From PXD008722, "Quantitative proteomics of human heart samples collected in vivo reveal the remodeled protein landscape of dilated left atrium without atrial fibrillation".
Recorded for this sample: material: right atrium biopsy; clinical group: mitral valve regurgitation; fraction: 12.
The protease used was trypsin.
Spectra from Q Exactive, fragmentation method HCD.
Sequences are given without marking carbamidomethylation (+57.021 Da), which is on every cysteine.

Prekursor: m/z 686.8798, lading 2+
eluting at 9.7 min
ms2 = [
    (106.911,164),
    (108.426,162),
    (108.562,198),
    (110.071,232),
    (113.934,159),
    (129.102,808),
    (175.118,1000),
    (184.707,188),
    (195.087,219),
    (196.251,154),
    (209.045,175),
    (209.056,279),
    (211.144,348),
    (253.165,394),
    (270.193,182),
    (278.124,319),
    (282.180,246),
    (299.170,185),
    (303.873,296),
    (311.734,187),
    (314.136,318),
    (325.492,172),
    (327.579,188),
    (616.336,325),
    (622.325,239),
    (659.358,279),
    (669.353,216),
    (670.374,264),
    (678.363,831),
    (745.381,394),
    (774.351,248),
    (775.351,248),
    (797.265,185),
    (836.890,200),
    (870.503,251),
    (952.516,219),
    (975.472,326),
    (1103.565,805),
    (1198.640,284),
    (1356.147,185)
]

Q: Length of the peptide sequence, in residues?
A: Residues: 11.

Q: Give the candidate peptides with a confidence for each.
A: LRKTEEIAQER
Match probability: 99%
Also possible: n/a

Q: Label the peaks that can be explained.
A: y1 at 175.118 | prec-NH3++ at 678.363 | y9 at 1103.565 | b2-NH3 at 253.165 | y6 at 745.381 | y8 at 975.472 | y5 at 616.336 | b10 at 1198.640 | b7 at 870.503 | b2 at 270.193